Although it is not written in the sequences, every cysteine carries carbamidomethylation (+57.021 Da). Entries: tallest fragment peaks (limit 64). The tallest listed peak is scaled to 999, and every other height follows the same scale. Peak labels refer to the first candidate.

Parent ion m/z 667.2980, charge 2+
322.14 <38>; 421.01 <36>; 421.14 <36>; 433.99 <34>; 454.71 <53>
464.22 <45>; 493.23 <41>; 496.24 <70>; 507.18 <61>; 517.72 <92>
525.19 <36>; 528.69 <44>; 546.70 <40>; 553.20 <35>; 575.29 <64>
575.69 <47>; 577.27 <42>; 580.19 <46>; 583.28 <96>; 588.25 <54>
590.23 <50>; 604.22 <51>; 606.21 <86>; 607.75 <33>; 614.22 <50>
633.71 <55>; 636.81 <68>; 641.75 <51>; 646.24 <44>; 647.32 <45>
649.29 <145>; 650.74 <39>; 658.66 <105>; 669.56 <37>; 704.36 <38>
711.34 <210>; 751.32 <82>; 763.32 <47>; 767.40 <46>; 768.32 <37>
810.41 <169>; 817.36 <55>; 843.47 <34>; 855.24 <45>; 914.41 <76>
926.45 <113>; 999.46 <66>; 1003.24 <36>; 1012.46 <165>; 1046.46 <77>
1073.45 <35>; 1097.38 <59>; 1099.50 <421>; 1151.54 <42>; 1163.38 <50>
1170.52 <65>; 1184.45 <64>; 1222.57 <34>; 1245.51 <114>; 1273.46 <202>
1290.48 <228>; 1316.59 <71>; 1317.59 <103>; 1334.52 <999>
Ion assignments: 322.14 is b3 | 454.71 is y8-NH3++ | 496.24 is y4 | 577.27 is y11-NH3++ | 583.28 is y5 | 711.34 is y6 | 751.32 is b7 | 810.41 is y7 | 1012.46 is y9 | 1099.50 is y10 | 1170.52 is y11
ID: YASSDVQSSFSR (99%)
Modified residues: none
Molecular formula: C56H84N16O22
Calculated mass: 1332.5946 Da
Precursor error: -9.9 ppm
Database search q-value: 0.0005
From protein: Involucrin repeat protein (PDIGIT_LOCUS8167, A0A9W4XNM9)
Organism: Periconia digitata
Measured neutral mass: 1332.581 Da
Order taken from the database: S4-D5, S9-R12

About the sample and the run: The analysed material came from Periconia digitata. Recorded for this sample: strain: Y3 (CNCM I-4278); material: mycelium. Digest: trypsin. The mass spectrometer used for acquisition was timsTOF Pro.